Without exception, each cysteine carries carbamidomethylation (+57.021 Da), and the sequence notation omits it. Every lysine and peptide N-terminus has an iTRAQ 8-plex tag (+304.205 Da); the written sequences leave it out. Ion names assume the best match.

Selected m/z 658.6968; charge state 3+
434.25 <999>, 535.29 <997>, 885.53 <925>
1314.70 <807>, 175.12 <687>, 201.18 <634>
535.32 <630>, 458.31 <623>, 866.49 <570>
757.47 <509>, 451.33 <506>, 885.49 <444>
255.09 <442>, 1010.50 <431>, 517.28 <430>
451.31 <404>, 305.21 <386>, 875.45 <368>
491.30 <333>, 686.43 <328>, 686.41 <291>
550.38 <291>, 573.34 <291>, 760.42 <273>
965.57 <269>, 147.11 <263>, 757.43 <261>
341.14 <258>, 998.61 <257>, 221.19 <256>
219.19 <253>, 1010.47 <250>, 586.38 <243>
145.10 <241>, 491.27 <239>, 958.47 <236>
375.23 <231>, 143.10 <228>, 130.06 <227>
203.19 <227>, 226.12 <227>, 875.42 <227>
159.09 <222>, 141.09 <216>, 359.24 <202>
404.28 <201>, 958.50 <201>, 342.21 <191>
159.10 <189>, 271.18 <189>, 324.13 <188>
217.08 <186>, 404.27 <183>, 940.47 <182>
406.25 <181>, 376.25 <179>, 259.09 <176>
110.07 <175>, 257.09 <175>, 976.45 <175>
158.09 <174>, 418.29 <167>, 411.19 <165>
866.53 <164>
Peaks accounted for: 175.12 -> y1 +R, 359.24 -> y3 +AL, 458.31 -> y4 +V, 573.34 -> y5 +D, 686.43 -> y6 +L, 757.47 -> y7 +A, 885.53 -> y8 +Q, 998.61 -> y9 +I, 434.25 -> b1 +E, 535.29 -> b2 +T, 760.42 -> b4 +PQ, 875.45 -> b5 +D, 158.09 -> y1-17, 271.18 -> y2-17, 342.21 -> y3-17, 517.28 -> b2-18, 958.47 -> b6-18, 406.25 -> a1, 305.21 -> cleaved tag
Assignment: ETPQDTIQALDVALR, 99%
Mods: only the fixed ones
Molecular formula: C78[13C]7H144N23[15N]O29
Precursor error: -2.6 ppm
Backbone bonds with an ion: 12 of 14

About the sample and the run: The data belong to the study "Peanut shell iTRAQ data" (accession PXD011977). Taxon: Arachis hypogaea. The sample: run type: fraction series; material: shell; extract: high-pH reversed-phase peptide fraction; itraq channels: mixed treatment conditions. Protease for the digest: trypsin. The instrument was TripleTOF 5600.